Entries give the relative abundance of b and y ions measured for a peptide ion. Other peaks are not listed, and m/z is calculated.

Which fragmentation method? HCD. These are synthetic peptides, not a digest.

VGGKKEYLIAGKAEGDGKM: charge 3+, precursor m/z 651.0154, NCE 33
[
150.058 = 34 "y1"
157.097 = 20 "b2"
214.119 = 4 "b3"
278.153 = 20 "y2"
335.175 = 69 "y3"
342.214 = 13 "b4"
381.711 = 8 "b7(2+)"
418.203 = 14 "y8(2+)"
438.253 = 49 "b8(2+)"
446.713 = 24 "y9(2+)"
470.309 = 17 "b5"
482.232 = 36 "y10(2+)"
494.795 = 34 "b9(2+)"
507.223 = 36 "y5"
530.313 = 17 "b10(2+)"
538.774 = 12 "y11(2+)"
599.351 = 24 "b6"
622.872 = 33 "b12(2+)"
636.266 = 27 "y6"
658.390 = 32 "b13(2+)"
676.848 = 7 "y13(2+)"
707.303 = 77 "y7"
722.912 = 23 "b14(2+)"
741.369 = 9 "y14(2+)"
751.422 = 8 "b15(2+)"
762.414 = 32 "b7"
805.416 = 27 "y15(2+)"
808.936 = 84 "b16(2+)"
835.398 = 13 "y8"
837.446 = 51 "b17(2+)"
869.464 = 6 "y16(2+)"
875.499 = 95 "b8"
892.419 = 72 "y9"
897.975 = 6 "y17(2+)"
901.494 = 32 "b18(2+)"
926.485 = 22 "y18(2+)"
963.456 = 100 "y10"
988.583 = 48 "b9"
1059.620 = 32 "b10"
1076.541 = 22 "y11"
1116.641 = 12 "b11"
]

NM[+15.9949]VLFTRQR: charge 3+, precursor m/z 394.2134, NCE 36
[
175.119 = 20 "y1"
230.143 = 2 "y3(2+)"
262.086 = 8 "b2"
280.667 = 10 "y4(2+)"
303.178 = 12 "y2"
354.201 = 53 "y5(2+)"
410.743 = 100 "y6(2+)"
459.279 = 2 "y3"
460.277 = 34 "y7(2+)"
560.326 = 4 "y4"
707.395 = 5 "y5"
820.479 = 2 "y6"
]

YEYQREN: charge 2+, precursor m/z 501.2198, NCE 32
[
133.061 = 4 "y1"
293.113 = 25 "b2"
355.167 = 2 "y5(2+)"
418.204 = 11 "y3"
546.263 = 18 "y4"
709.326 = 100 "y5"
740.336 = 3 "b5"
838.369 = 38 "y6"
]

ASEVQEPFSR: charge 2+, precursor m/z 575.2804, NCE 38
[
159.076 = 14 "b2"
175.119 = 15 "y1"
262.151 = 8 "y2"
288.119 = 21 "b3"
387.187 = 3 "b4"
409.219 = 5 "y3"
506.272 = 100 "y4"
635.315 = 30 "y5"
763.373 = 59 "y6"
862.442 = 34 "y7"
991.484 = 9 "y8"
]

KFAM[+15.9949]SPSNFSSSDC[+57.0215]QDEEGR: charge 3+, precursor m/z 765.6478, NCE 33
[
175.119 = 23 "y1"
232.140 = 72 "y2"
276.171 = 8 "b2"
291.141 = 4 "b5(2+)"
339.668 = 3 "b6(2+)"
347.208 = 9 "b3"
361.183 = 47 "y3"
367.159 = 2 "y6(2+)"
440.205 = 9 "b8(2+)"
447.175 = 16 "y7(2+)"
490.226 = 66 "y4"
494.243 = 18 "b4"
513.739 = 30 "b9(2+)"
548.204 = 2 "y9(2+)"
557.255 = 9 "b10(2+)"
581.275 = 38 "b5"
605.253 = 92 "y5"
678.328 = 4 "b6"
733.311 = 59 "y6"
765.360 = 100 "b7"
879.403 = 92 "b8"
893.342 = 88 "y7"
1008.369 = 55 "y8"
1010.386 = 4 "y18(2+)"
1026.471 = 17 "b9"
1095.401 = 51 "y9"
1113.503 = 6 "b10"
1182.433 = 56 "y10"
1269.465 = 34 "y11"
]

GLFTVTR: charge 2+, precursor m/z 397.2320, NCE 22
[
171.113 = 23 "b2"
175.119 = 2 "y1"
276.167 = 7 "y2"
312.179 = 38 "y5(2+)"
318.181 = 6 "b3"
375.235 = 28 "y3"
419.229 = 3 "b4"
476.283 = 63 "y4"
623.351 = 100 "y5"
]

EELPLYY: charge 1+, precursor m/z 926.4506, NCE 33
[
182.081 = 4 "y1"
259.092 = 59 "b2"
345.145 = 100 "y2"
372.177 = 24 "b3"
458.229 = 4 "y3"
469.229 = 15 "b4"
555.281 = 78 "y4"
582.313 = 6 "b5"
668.365 = 13 "y5"
]

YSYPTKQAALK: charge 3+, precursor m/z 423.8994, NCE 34
[
147.113 = 31 "y1"
251.103 = 18 "b2"
260.197 = 13 "y2"
329.716 = 3 "y6(2+)"
331.234 = 9 "y3"
380.240 = 6 "y7(2+)"
402.271 = 16 "y4"
428.766 = 100 "y8(2+)"
510.298 = 11 "y9(2+)"
530.330 = 18 "y5"
553.814 = 3 "y10(2+)"
658.425 = 28 "y6"
759.472 = 38 "y7"
856.525 = 48 "y8"
]